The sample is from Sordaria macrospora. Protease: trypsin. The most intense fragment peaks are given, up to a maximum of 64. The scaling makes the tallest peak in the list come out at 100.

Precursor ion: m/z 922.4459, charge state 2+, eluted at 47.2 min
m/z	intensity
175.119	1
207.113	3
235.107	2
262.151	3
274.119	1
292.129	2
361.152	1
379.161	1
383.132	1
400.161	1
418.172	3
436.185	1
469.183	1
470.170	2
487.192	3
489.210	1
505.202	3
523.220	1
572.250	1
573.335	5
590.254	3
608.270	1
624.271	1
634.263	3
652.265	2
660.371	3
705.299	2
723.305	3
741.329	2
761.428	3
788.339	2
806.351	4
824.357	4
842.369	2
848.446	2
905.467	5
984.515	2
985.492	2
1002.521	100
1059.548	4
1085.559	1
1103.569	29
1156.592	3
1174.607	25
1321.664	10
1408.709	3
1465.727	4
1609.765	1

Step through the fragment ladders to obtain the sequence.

The uncharged mass of the precursor at m/z 922.4459 (2+) is 1842.877 Da.

From the C-terminus, the y series, with water plus one proton (19.018) as its origin:
y1 175.119: +156.101 = R
y2 262.151: +87.032 = S
y ion 573.335: +311.184 = an unassigned stretch
y ion 660.371: +87.036 = S
y ion 848.446: +188.075 = a mass that would fit G + M, or S + T
y ion 905.467: +57.021 = G
y ion 1002.521: +97.054 = P
y ion 1103.569: +101.048 = T
y ion 1174.607: +71.038 = A
y ion 1321.664: +147.057 = F
y ion 1408.709: +87.045 = S
y ion 1465.727: +57.018 = G
Last y ion to whole peptide (MH+): 378.16 = an unassigned stretch

In the b series, reading runs from the N-terminus and begins at a proton (1.007):
b2 235.107: +234.100 = a mass that would fit A + Y, or F + S, or H + P
b3 292.129: +57.022 = G
b4 379.161: +87.032 = S
b5 436.185: +57.024 = G
b6 523.220: +87.035 = S
b ion 842.369: +319.149 = a mass that would fit R + Y

Sequence with mass gaps: [234.100 Da]GSGSFATPG[188.075 Da]S[311.184 Da]SR.

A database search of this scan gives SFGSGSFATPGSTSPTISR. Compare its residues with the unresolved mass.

Gap 234.100 -> SF (234.100)
Gap 188.075 -> ST (188.080)
Gap 311.184 -> PTI (311.185)
The whole peptide comes to 1842.875 Da, against 1842.877 measured.

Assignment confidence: 99%
Marked peaks: 175.12 -> y1, 207.11 -> a2, 235.11 -> b2, 262.15 -> y2, 274.12 -> b3-H2O, 292.13 -> b3, 361.15 -> b4-H2O, 379.16 -> b4, 418.17 -> b5-H2O, 436.19 -> b5, 505.20 -> b6-H2O, 523.22 -> b6, 573.34 -> y5, 660.37 -> y6, 723.31 -> b8-H2O, 824.36 -> b9-H2O, 842.37 -> b9, 848.45 -> y8, 905.47 -> y9, 984.52 -> y10-H2O, 985.49 -> y10-NH3, 1002.52 -> y10, 1085.56 -> y11-H2O, 1103.57 -> y11, 1156.59 -> y12-H2O, 1174.61 -> y12, 1321.66 -> y13, 1408.71 -> y14, 1465.73 -> y15